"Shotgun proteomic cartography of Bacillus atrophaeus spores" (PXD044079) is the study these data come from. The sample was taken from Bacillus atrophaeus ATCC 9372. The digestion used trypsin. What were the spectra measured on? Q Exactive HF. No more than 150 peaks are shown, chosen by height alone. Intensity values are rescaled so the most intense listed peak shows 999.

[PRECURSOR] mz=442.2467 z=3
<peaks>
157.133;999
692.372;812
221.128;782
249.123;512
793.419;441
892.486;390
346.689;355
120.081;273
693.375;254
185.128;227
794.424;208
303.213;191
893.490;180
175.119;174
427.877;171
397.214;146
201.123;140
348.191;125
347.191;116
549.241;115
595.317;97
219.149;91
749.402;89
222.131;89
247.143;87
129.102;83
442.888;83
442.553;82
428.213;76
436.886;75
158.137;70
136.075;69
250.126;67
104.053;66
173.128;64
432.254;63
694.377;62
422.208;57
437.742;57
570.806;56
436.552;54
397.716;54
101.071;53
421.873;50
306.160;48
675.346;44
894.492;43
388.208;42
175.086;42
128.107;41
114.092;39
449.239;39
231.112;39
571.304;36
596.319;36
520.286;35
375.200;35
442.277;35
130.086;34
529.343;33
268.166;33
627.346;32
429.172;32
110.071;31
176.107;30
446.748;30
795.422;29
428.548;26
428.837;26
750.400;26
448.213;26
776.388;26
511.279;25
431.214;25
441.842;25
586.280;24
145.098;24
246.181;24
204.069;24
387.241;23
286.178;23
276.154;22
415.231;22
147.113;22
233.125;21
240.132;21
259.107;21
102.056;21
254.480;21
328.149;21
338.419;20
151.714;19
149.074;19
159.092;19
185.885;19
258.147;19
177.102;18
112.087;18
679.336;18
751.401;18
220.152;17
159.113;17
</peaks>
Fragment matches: y1 at 175.119, y2 at 303.213, y3 at 432.254, y4 at 595.317, y5 at 692.372, y5^2 at 346.689, y6 at 793.419, y6^2 at 397.214, y7 at 892.486, y7^2 at 446.748, y8^2 at 520.286, y8^3 at 347.191, y9^2 at 570.806, y10^2 at 627.346, b2 at 185.128, b3 at 286.178, y5-NH3 at 675.346, y6-NH3 at 776.388, y6-H2O^2 at 388.208, y7-H2O^2 at 437.742, y8-H2O^2 at 511.279, b3-H2O at 268.166, b4-H2O at 415.231, a2 at 157.133, int. VT-CO at 173.128, int. VT at 201.123, int. FV-CO at 219.149, int. TF-CO at 221.128, int. TF-H2O at 231.112, int. EK-H2O at 240.132, int. FV at 247.143, int. TF at 249.123, int. EK at 258.147, int. TFV at 348.191, int. TFVT at 449.239, Imm-E at 102.056, Imm-R-NH3 at 112.087, Imm-F at 120.081, Imm-Y at 136.075, a2 13C at 158.137, int. FV-CO 13C at 220.152, int. TF-CO 13C at 222.131, int. TF 13C at 250.126, y6^2 13C at 397.716, y9^2 13C at 571.304, y4 13C at 596.319, y5 13C at 693.375, y5 13C2 at 694.377, y6 13C at 794.424, y6 13C2 at 795.422, y7 13C at 893.490, y7 13C2 at 894.492
Ranking:
1) AITFVTPYEKR | firm, 99%
Calculated mass: 1323.7187 Da
Precursor mass error: -0.3 ppm
Bond coverage: 10 of 10
Protein: ATP-dependent RNA helicase DbpA (dbpA, A0ABN3ZFV8)
Location: 342-352
Organism: Bacillus atrophaeus
Precursor neutral mass: 1323.718 Da
Order taken from the database: none